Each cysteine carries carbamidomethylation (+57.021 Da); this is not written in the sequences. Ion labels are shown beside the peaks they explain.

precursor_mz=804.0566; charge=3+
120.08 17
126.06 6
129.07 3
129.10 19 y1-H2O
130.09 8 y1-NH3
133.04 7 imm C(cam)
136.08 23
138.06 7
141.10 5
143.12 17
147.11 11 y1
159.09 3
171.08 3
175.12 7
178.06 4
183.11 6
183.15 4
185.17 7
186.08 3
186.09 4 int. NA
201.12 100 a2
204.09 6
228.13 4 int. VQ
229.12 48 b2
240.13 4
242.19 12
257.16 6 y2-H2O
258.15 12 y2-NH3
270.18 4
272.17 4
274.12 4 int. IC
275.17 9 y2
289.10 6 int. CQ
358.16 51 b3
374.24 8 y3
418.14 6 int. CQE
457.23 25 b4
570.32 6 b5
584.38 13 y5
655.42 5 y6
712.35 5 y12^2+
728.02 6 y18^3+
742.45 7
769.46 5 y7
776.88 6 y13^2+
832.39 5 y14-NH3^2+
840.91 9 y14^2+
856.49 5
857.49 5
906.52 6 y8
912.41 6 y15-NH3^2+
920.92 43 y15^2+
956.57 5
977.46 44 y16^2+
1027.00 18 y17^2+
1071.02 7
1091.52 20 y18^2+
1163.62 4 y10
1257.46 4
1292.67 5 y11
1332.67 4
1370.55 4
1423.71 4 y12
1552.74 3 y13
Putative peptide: DIEVICQEMEEQHNAPIVQK [very high]
PTMs: only the fixed ones; Elemental formula: C101H164N28O36S2; Calculated mass: 2409.1304 Da; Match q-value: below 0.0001; Protein: Microtubule-associated protein RP/EB family member 1 (693103, A0A8R2HRI2); Protein positions: 226-245; Neutral mass: 2409.148 Da; Order not fixed by the main ion series: D1-I2, E11-Q12, P16-I17

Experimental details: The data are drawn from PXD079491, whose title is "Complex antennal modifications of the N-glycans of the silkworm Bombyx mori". The sample under study is from Bombyx mori. Silkworm proteins, HILIC-enriched and trypsin-digested in solution (or gel bands in-gel digested), run on an Ultimate 3000 nano-HPLC with PepMap precolumn and a Q Exactive HF by LC-MS/MS. The sample was digested using trypsin. Acquired on Q Exactive HF with HCD.